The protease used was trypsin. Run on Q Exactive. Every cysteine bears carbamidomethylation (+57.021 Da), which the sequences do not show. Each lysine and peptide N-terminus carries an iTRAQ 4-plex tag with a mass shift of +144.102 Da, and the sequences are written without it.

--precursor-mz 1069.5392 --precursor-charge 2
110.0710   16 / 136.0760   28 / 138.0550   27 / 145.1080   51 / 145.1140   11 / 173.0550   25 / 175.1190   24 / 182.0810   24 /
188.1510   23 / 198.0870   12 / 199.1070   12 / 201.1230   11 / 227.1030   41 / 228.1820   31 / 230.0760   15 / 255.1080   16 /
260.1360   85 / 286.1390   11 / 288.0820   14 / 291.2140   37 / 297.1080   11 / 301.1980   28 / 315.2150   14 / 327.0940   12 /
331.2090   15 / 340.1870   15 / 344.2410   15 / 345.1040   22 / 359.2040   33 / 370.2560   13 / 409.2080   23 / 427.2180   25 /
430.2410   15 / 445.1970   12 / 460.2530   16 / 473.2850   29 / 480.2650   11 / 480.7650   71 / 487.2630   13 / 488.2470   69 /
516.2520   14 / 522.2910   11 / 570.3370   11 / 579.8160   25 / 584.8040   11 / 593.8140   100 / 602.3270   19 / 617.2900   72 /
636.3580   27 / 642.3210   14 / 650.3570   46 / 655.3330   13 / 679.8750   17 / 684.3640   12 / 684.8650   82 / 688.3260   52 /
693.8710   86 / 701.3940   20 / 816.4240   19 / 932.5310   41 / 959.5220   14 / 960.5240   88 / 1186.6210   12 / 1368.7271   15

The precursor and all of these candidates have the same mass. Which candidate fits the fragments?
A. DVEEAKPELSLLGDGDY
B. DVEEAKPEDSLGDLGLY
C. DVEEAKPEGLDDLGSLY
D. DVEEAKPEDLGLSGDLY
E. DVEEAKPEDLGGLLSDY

A (DVEEAKPELSLLGDGDY).

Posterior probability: 0.99
Ions assigned:
182.0810 y1 +Y
297.1080 y2 +D
260.1360 b1 +D
359.2040 b2 +V
488.2470 b3 +E
617.2900 b4 +E
688.3260 b5 +A
960.5240 b6 +K
1186.6210 b8 +PE
593.8140 b8²⁺
650.3570 b9²⁺ +L
693.8710 b10²⁺ +S
584.8040 b8-H2O²⁺
1368.7271 b10-H2O
684.8650 b10-H2O²⁺
331.2090 a2
460.2530 a3
932.5310 a6
173.0550 int GD
199.1070 int PE-CO
201.1230 int LS
227.1030 int PE
230.0760 int GDG
286.1390 int LGD
288.0820 int DGD
340.1870 int PEL
344.2410 int AK
345.1040 int GDGD
370.2560 int KP
427.2180 int PELS
473.2850 int EAK
570.3370 int EAKP
602.3270 int EEAK
136.0760 immonium Y
145.1080 tag ion